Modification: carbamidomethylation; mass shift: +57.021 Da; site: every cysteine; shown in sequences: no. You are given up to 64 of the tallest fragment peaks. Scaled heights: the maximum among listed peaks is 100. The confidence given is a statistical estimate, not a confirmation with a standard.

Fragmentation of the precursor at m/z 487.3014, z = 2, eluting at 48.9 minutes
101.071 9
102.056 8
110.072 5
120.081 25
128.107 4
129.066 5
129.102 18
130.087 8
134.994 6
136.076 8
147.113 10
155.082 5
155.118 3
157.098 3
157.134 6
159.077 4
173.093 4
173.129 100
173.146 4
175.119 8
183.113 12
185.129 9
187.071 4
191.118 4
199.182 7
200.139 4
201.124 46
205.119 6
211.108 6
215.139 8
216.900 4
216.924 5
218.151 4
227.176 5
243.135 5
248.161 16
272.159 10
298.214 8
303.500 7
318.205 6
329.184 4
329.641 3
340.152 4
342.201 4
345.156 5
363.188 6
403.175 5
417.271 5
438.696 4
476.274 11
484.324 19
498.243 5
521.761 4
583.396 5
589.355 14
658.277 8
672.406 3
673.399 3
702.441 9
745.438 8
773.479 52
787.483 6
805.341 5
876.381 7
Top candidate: TVAILLDTK [0.99]
Mods: none | Backbone bonds with an ion: 7 of 8 | Order not shown by the fragments: T1-V2
Ion assignments:
101.071 9 n/a
102.056 8 n/a
110.072 5 n/a
120.081 25 n/a
128.107 4 n/a
129.066 5 n/a
129.102 18 y(1)-18
130.087 8 y(1)-17
134.994 6 n/a
136.076 8 n/a
147.113 10 y(1)
155.082 5 n/a
155.118 3 n/a
157.098 3 n/a
157.134 6 AI-28 internal
159.077 4 n/a
173.093 4 n/a
173.129 100 a(2)
173.146 4 n/a
175.119 8 n/a
183.113 12 b(2)-18
185.129 9 AI internal
187.071 4 n/a
191.118 4 n/a
199.182 7 IL-28 internal
200.139 4 n/a
201.124 46 b(2)
205.119 6 n/a
211.108 6 n/a
215.139 8 n/a
216.900 4 n/a
216.924 5 n/a
218.151 4 n/a
227.176 5 IL internal
243.135 5 n/a
248.161 16 y(2)
272.159 10 b(3)
298.214 8 AIL internal
303.500 7 n/a
318.205 6 n/a
329.184 4 n/a
329.641 3 n/a
340.152 4 n/a
342.201 4 LLD internal
345.156 5 n/a
363.188 6 y(3)
403.175 5 n/a
417.271 5 n/a
438.696 4 n/a
476.274 11 y(4)
484.324 19 n/a
498.243 5 n/a
521.761 4 n/a
583.396 5 n/a
589.355 14 y(5)
658.277 8 n/a
672.406 3 n/a
673.399 3 n/a
702.441 9 y(6)
745.438 8 n/a
773.479 52 y(7)
787.483 6 n/a
805.341 5 n/a
876.381 7 n/a

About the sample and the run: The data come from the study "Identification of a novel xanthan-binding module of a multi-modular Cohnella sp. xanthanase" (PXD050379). Organism of origin: Cohnella sp. Protease used: trypsin. The measurements used Q Exactive HF as the mass spectrometer and HCD for fragmentation.